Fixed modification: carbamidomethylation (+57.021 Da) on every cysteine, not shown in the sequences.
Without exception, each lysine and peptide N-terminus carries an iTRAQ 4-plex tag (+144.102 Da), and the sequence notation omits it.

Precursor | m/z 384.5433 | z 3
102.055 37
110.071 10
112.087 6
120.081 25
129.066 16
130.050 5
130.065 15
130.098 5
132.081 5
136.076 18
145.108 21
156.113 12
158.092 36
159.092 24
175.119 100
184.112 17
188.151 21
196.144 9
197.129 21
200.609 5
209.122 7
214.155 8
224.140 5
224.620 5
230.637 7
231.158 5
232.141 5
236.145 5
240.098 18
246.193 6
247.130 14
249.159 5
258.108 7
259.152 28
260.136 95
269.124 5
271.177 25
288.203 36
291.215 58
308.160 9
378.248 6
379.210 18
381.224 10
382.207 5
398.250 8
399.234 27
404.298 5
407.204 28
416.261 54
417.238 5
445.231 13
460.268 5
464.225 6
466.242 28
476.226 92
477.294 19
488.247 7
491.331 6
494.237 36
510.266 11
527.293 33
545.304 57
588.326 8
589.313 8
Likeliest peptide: DFSLEQLR 99%
Elemental formula: C48[13C]3H82N13[15N]O16
Calculated mass: 1150.6104 Da
Explained intensity: 64%
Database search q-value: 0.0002
Source protein: Membrane-associated progesterone receptor component 2 (Pgrmc2, Q80UU9)
Protein positions: 96-103
Taxon: Mus musculus
Observed mass: 1150.608 Da
Interpreted peaks:
175.12	y1 +R
288.20	y2 +L
416.26	y3 +Q
545.30	y4 +E
260.14	b1 +D
407.20	b2 +F
494.24	b3 +S
158.09	y1-NH3
271.18	y2-NH3
398.25	y3-H2O
399.23	y3-NH3
527.29	y4-H2O
476.23	b3-H2O
589.31	b4-H2O
232.14	a1
379.21	a2
466.24	a3
240.10	int. EQ-H2O
258.11	int. EQ
102.06	Imm-E
112.09	Imm-R-NH3
120.08	Imm-F
145.11	whole tag

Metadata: Source species: Mus musculus. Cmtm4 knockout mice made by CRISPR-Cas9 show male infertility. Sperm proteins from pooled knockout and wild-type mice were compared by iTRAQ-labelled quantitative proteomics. Sample conditions: material: sperm; itraq mix: Cmtm4 knockout and wild type. For digestion, trypsin was used. Spectra from Q Exactive.